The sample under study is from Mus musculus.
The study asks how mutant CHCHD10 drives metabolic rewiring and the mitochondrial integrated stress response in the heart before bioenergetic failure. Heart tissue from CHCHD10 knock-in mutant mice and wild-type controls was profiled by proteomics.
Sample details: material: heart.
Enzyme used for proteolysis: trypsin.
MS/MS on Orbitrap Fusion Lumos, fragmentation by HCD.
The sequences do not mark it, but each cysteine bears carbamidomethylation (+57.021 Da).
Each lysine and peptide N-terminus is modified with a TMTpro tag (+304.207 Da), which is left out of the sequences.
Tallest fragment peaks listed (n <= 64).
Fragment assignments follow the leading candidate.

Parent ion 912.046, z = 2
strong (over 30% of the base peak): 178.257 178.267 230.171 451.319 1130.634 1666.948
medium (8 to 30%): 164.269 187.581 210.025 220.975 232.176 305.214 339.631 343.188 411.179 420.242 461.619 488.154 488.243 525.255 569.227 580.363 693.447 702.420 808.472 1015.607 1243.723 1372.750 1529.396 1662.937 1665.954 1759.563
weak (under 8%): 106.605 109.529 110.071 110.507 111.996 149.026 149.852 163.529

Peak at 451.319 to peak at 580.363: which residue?
The spacing of 129.044 matches glutamate (E), whose residue mass is 129.043.

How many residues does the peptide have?
7 amino acid residues.

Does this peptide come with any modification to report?
The answer is no.

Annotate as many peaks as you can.
451.319 y1; 580.363 y2; 693.447 y3; 808.472 y4; 702.420 y6²⁺; 420.242 b1; 1015.607 b3; 1130.634 b4; 1243.723 b5; 1372.750 b6; 305.214 intact tag

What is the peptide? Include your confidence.
DYKDLEK
Confidence: 0.98

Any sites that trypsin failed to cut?
Yes, 1; the enzyme did not cut after K3.

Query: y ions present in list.
y1, y2, y3, y4 and y6.